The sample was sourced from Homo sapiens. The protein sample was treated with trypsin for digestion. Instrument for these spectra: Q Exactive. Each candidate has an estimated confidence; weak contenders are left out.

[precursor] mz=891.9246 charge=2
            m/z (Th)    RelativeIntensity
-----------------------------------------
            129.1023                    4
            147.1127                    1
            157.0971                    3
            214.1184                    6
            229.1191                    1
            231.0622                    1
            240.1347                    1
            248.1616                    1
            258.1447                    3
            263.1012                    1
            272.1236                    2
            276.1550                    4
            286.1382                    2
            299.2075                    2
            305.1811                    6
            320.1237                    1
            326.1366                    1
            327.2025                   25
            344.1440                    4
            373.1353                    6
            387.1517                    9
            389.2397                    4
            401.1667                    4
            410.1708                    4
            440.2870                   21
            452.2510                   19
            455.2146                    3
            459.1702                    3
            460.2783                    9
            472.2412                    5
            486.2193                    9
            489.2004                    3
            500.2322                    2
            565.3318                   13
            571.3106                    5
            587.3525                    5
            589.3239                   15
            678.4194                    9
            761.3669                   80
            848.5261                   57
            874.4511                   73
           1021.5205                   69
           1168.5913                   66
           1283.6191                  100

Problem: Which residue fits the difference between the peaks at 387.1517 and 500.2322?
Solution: Measured gap 113.0805 versus residue mass 113.0841: a match to leucine or isoleucine (L/I).

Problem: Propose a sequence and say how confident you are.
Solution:
#1 GVDDLDFFIGDEAIEK	confident, 99%

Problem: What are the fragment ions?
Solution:
mz,ion
1283.62,y_11
761.37,y_7
874.45,y_8
1021.52,y_9
1168.59,y_10
589.32,y_5
460.28,y_4
387.15,b_4
373.14,int. GDEA
472.24,a_5
571.31,y_5-H2O
410.17,int. DFF
344.14,int. DDL
389.24,y_3
276.16,y_2
129.10,a_2
459.17,int. DDLD
157.10,b_2
258.14,y_2-H2O
500.23,b_5
286.14,int. IGD
272.12,b_3
229.12,int. DL
147.11,y_1
231.06,int. DD
263.10,int. DF

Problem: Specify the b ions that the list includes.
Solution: b2, b3, b4 and b5.

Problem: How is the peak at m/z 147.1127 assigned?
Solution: The ion y_1 accounts for m/z 147.1127: the last residue (K), charge 1+.

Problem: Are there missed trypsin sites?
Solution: It has none.